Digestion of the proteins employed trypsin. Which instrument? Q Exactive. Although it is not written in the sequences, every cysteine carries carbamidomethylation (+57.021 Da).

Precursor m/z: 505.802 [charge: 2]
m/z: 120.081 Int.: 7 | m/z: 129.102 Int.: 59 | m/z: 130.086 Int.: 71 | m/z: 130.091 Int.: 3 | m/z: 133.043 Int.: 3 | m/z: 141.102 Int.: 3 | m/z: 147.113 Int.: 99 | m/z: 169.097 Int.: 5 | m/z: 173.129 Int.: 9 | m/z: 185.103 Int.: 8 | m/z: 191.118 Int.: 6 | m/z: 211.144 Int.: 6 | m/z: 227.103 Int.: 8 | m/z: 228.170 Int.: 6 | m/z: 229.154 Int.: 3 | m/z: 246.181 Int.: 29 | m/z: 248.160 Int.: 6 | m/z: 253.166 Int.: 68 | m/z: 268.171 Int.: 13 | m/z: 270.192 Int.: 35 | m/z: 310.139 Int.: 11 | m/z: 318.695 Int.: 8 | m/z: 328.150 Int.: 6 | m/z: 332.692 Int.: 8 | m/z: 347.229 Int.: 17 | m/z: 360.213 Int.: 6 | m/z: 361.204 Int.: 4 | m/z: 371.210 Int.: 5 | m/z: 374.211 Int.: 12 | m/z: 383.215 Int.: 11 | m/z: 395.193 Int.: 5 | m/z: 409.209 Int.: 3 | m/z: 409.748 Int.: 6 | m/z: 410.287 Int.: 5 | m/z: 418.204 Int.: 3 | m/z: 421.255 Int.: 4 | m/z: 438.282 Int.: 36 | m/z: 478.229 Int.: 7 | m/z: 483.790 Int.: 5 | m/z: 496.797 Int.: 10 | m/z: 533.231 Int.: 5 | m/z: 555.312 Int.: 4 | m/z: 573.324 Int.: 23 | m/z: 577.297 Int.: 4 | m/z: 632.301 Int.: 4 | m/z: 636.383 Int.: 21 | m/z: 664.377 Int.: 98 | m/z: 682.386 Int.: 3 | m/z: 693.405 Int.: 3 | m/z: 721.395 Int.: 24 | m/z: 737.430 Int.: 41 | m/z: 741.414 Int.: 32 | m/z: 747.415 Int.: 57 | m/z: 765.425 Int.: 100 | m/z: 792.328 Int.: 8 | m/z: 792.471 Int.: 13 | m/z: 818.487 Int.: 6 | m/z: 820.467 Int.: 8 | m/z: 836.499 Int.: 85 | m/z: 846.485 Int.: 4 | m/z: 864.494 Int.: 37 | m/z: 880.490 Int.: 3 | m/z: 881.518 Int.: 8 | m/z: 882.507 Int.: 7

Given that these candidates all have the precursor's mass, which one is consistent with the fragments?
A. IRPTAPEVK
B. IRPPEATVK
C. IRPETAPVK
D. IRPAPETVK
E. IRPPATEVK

Choice D, IRPAPETVK.

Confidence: very strong
Ions assigned:
mz,ion
129.102,y1-18
130.086,y1-17
141.102,int. PA-28
147.113,y1
169.097,int. PA
227.103,int. PE
228.170,y2-18
229.154,y2-17
246.181,y2
253.166,b2-17
268.171,b5^2+
270.192,b2
310.139,int. PET-18
328.150,int. PET
332.692,b6^2+
347.229,y3
371.210,y7^2+
374.211,b7-18^2+
383.215,b7^2+
395.193,int. PAPE
410.287,a4
421.255,b4-17
438.282,b4
496.797,precursor-18^2+
555.312,y5-18
573.324,y5
636.383,a6
664.377,b6
737.430,a7
741.414,y7
747.415,b7-18
765.425,b7
836.499,a8
846.485,b8-18
864.494,b8
880.490,y8-17